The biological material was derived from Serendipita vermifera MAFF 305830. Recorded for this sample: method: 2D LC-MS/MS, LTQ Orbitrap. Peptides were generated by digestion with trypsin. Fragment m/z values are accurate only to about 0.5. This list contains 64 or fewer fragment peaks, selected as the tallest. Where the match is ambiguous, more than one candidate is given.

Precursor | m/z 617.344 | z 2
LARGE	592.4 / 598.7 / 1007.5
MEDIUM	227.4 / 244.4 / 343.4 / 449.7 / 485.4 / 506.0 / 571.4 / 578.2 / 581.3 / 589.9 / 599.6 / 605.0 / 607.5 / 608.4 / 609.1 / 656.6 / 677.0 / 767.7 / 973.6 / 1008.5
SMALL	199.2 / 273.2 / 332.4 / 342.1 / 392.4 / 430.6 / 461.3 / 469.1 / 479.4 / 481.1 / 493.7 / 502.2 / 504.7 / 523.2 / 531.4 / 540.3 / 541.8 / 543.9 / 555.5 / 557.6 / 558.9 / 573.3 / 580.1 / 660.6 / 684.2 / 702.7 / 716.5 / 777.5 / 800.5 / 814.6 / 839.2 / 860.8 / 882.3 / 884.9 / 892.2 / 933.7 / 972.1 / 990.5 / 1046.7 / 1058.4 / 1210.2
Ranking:
1) LIDDFVTSVPK, 99%
PTMs: none
Elemental formula: C57H92N12O18
Theoretical neutral mass: 1232.6653 Da
Bond coverage: 7 of 10
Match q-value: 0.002
From protein: V-SNARE coiled-coil homology domain-containing protein (M408DRAFT_327120, A0A0C2XRX2)
Species: Serendipita vermifera
Neutral mass: 1232.673 Da
Fragment annotation: 1007.5: y9 | 1008.5: y9 iso1 | 227.4: b2 | 244.4: y2 | 343.4: y3 | 777.5: y7 | 199.2: a2 | 531.4: y5 | 430.6: y4 | 504.7: y9 2+ | 342.1: b3